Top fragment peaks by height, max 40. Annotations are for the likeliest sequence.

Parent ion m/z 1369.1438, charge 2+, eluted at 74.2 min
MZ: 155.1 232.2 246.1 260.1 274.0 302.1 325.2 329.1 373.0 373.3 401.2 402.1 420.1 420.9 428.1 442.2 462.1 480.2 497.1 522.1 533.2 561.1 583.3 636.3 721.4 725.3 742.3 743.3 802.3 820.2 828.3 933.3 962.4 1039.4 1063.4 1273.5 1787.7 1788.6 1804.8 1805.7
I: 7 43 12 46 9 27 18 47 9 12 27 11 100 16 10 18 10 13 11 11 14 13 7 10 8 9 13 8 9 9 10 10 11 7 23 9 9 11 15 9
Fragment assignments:
ion	m/z
a2	232.2
y2	246.1
b2	260.1
y4-NH3	401.2
b3	420.1
b3 M+1	420.9
b4	533.2
y7-NH3	725.3
y7	742.3
b8	933.3
y16-NH3	1787.7
y16-NH3 M+1	1788.6
y16	1804.8
y16 M+1	1805.7
Match: C[Carbamidomethyl]VC[Carbamidomethyl]LPGFVPSDKPNYC[Carbamidomethyl]TPLNTALN
ID confidence: probable, 90%
Modified residues: carbamidomethylation on C1, carbamidomethylation on C3 and carbamidomethylation on C16 | Precursor error: +0.8 ppm | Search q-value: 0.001 | Cleavage: one end was not made by the enzyme | Order not shown by the fragments: C1-V2, P5-V8, P9-T17, P18-A22, L23-N24

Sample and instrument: Proteolysis was carried out with trypsin. Frag. method: HCD. MS2 resolution: low (0.5 m/z tolerance).